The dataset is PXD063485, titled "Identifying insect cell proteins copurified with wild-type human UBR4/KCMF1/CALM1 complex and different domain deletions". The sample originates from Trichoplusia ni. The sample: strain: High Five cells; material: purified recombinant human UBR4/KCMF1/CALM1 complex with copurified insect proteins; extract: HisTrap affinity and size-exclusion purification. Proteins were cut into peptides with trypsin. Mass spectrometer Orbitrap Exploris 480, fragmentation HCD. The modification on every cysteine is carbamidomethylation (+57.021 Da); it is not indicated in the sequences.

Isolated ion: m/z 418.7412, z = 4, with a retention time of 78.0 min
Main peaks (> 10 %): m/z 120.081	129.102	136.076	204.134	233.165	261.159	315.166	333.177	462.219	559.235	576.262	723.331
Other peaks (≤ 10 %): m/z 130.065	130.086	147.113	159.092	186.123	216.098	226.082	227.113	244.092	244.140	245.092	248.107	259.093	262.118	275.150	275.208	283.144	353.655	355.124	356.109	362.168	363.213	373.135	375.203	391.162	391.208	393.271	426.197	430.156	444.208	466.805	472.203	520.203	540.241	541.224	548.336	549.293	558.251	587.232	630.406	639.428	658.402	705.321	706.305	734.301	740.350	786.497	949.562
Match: SRFWYFLRQLKK
Chance of being right: 99%
Modified residues: none
Molecular formula: C82H122N22O16
Mass error: -3.1 ppm
Explained intensity: 41%
Bond coverage: 7 of 11
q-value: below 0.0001
Protein match: 60S ribosomal protein L18a (LOC113498267, A0A7E5W0B5)
Protein's organism: Trichoplusia ni
Order not fixed by the main ion series: S1-R2, L7-L10
Peak annotations: y1 at 147.113, y2 at 275.208, y6(2+) at 393.271, y7(2+) at 466.805, y8(2+) at 548.336, b2 at 244.140, b3 at 391.208, b5 at 740.350, b6(2+) at 444.208, y1-H2O at 129.102, y1-NH3 at 130.086, b2-NH3 at 227.113, b5-NH3 at 723.331, b5-NH3(2+) at 362.168, a3 at 363.213, F immonium at 120.081, Y immonium at 136.076, W immonium at 159.092